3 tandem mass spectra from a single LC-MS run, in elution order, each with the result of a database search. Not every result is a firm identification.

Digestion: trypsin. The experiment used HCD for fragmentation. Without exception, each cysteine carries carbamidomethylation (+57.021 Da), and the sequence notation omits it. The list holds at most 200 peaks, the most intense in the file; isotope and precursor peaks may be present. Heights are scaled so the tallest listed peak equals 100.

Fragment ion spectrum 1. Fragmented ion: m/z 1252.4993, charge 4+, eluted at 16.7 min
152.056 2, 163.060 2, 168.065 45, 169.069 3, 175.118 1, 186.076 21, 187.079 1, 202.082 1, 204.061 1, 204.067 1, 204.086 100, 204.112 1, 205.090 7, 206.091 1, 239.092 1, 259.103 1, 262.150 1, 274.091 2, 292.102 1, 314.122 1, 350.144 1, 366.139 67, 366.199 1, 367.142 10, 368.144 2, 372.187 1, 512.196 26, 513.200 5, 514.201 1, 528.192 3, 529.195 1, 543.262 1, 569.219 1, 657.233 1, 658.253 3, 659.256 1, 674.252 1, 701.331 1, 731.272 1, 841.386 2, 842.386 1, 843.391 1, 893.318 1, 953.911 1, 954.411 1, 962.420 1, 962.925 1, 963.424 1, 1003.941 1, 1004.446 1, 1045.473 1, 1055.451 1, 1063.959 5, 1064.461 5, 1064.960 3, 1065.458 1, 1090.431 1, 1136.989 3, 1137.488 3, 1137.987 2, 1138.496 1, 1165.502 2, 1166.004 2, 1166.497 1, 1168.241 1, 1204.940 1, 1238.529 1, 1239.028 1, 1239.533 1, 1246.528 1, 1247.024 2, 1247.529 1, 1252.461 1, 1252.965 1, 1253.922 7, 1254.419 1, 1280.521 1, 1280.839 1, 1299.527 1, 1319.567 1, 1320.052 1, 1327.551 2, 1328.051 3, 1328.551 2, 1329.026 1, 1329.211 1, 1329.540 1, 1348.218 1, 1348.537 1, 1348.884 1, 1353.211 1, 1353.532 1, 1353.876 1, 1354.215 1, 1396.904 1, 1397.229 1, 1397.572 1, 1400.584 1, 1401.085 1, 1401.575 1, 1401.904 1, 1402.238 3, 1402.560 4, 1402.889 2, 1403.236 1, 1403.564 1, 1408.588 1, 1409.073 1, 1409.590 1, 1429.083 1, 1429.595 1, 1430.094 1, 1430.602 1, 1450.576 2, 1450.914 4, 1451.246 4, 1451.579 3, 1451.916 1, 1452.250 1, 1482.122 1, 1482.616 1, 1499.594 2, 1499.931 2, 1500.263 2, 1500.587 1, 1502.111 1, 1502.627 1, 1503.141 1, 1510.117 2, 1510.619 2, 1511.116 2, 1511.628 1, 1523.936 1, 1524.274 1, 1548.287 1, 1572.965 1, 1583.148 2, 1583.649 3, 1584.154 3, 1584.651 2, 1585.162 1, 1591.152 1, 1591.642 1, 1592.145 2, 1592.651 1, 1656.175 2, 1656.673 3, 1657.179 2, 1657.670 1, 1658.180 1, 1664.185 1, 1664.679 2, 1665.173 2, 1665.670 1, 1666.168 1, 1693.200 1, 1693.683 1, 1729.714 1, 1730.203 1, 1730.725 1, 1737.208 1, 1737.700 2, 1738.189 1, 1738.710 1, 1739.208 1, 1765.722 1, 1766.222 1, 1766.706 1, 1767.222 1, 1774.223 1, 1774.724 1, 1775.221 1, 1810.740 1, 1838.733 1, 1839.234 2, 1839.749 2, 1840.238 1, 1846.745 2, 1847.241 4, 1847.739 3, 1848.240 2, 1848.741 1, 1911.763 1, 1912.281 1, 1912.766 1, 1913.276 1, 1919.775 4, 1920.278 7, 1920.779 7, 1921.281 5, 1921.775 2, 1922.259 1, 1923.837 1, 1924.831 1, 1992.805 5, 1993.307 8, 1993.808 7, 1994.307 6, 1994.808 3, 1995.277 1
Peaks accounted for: nothing assigned
Sequence: no reliable match

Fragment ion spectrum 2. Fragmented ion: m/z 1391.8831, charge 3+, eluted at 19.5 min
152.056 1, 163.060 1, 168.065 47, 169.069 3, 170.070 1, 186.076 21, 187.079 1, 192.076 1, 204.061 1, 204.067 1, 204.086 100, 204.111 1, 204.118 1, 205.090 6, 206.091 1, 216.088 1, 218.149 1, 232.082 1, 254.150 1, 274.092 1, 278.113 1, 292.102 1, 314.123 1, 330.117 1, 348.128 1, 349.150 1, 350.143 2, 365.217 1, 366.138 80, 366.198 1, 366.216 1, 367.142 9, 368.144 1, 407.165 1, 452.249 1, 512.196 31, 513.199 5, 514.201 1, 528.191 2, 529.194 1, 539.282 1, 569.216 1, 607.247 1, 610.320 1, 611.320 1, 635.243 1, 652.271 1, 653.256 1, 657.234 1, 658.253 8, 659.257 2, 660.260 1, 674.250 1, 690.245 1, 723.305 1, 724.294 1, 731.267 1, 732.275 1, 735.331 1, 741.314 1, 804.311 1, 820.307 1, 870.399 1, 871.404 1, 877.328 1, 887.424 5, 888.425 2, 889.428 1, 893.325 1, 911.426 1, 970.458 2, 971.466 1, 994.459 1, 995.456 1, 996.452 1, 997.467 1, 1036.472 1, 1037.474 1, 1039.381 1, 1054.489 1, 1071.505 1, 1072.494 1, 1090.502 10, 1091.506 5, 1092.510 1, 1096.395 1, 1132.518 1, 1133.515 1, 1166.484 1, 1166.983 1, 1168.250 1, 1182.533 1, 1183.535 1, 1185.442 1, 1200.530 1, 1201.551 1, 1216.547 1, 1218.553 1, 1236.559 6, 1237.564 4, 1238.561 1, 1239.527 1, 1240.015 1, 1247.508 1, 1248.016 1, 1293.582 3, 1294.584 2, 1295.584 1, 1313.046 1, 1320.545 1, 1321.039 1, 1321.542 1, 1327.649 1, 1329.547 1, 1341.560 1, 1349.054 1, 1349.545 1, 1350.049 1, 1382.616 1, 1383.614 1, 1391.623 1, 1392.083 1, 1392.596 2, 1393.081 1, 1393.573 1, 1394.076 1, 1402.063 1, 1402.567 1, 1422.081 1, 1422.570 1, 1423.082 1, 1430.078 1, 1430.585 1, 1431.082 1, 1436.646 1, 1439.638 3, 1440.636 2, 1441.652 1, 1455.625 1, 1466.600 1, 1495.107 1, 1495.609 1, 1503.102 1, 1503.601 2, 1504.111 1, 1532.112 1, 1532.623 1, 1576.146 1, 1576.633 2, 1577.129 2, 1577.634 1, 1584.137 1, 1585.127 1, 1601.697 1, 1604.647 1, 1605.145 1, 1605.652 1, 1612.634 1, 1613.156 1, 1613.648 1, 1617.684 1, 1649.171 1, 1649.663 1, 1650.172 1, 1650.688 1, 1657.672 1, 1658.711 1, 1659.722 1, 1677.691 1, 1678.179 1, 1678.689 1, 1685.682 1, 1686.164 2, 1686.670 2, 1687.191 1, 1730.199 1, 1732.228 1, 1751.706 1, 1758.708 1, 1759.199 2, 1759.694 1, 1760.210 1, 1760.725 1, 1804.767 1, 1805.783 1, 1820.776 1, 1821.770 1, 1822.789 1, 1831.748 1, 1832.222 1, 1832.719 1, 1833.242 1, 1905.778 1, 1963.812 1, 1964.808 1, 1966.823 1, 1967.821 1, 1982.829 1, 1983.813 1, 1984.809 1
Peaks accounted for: nothing assigned
Sequence: no reliable match

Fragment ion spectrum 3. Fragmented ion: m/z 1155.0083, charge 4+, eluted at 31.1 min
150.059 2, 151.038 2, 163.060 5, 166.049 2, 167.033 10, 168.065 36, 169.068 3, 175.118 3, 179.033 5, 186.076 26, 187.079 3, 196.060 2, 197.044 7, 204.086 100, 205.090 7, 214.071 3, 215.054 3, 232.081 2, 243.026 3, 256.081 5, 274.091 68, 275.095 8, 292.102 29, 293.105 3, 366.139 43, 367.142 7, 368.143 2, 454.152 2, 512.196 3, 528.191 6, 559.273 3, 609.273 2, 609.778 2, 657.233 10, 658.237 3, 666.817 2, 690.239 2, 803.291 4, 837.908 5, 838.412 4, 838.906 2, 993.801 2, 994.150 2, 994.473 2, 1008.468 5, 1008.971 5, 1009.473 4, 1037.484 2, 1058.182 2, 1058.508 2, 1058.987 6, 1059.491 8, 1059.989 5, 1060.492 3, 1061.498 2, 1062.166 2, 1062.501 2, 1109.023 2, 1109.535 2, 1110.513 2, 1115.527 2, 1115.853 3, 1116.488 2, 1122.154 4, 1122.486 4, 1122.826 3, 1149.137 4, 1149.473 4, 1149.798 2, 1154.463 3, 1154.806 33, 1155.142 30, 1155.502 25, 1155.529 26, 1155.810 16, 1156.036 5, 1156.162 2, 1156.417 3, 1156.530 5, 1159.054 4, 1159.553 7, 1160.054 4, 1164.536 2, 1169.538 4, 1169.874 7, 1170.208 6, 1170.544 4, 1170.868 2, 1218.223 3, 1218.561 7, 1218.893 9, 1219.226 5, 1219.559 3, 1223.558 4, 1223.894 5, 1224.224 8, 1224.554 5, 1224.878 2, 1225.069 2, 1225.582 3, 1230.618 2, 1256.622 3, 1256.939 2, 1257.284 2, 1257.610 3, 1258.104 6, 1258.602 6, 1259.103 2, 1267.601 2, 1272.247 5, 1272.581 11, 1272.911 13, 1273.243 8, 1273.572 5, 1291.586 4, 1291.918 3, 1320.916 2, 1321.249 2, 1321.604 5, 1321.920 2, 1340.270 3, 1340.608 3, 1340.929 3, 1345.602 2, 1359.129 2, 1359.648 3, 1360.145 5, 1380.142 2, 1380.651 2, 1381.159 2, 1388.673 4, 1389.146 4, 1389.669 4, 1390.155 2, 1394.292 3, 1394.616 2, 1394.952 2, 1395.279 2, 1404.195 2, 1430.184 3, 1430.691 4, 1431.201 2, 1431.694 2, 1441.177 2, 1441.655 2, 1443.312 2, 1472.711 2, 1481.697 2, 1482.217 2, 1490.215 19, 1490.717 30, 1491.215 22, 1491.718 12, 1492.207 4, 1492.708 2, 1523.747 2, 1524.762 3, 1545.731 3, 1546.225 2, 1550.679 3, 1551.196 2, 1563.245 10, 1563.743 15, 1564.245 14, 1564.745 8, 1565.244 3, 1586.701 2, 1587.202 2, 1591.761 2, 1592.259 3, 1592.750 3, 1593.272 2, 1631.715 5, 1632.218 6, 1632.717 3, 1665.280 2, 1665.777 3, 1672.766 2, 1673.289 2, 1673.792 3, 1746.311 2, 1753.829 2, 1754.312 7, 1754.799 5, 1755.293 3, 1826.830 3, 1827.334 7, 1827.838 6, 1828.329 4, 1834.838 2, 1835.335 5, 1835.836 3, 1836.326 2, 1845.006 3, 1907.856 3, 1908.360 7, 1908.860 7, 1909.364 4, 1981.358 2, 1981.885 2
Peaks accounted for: y1 +R at 175.118, y14++ at 837.908, y17++ +PED at 1008.468, y18++ +T at 1058.987, y20++ +TV at 1159.054, oxonium HexNAc-2H2O at 168.065, oxonium HexNAc-H2O at 186.076, oxonium HexNAc at 204.086, oxonium NeuAc-H2O at 274.091, oxonium NeuAc at 292.102, oxonium HexHexNAc at 366.139, oxonium HexHexNAcFuc at 512.196, oxonium Hex2HexNAc at 528.191, oxonium HexHexNAcNeuAc at 657.233, Y1+++ at 993.801, Y3+++ at 1115.527, Y4+++ at 1169.538, Y5+++ at 1223.558, Y0++ at 1388.673, Y1++ at 1490.215, Y1+Fuc++ at 1563.245, Y2++ at 1591.761, Y3++ at 1672.766, Y5++ at 1834.838, oxonium HexNAc-2H2O isotope at 169.068, oxonium HexNAc-H2O isotope at 187.079, oxonium HexNAc isotope at 205.090, oxonium NeuAc-H2O isotope at 275.095, oxonium NeuAc isotope at 293.105, oxonium HexHexNAc isotope at 367.142, oxonium HexHexNAc 2nd isotope at 368.143, oxonium HexHexNAcNeuAc isotope at 658.237, y14++ isotope at 838.412, y17++ isotope at 1008.971, y17++ 2nd isotope at 1009.473, y18++ isotope at 1059.491, y18++ 2nd isotope at 1059.989, y18++ 3rd isotope at 1060.492, Y3+++ isotope at 1115.853, y20++ isotope at 1159.553, y20++ 2nd isotope at 1160.054, Y4+++ isotope at 1169.874, Y4+++ 2nd isotope at 1170.208, Y4+++ 3rd isotope at 1170.544, Y5+++ isotope at 1223.894, Y5+++ 2nd isotope at 1224.224, Y5+++ 3rd isotope at 1224.554, Y1++ isotope at 1490.717, Y1++ 2nd isotope at 1491.215, Y1++ 3rd isotope at 1491.718, Y1+Fuc++ isotope at 1563.743, Y1+Fuc++ 2nd isotope at 1564.245, Y1+Fuc++ 3rd isotope at 1564.745, Y2++ isotope at 1592.259, Y2++ 2nd isotope at 1592.750, Y5++ isotope at 1835.335, Y5++ 2nd isotope at 1835.836, Y5++ 3rd isotope at 1836.326
Sequence: FVNVTVTPEDQCRPNNVCTGVLTR, glycosylated (about 1841 Da of glycan, composition uncertain)
Chance of being right: 0.90
Runners-up: none close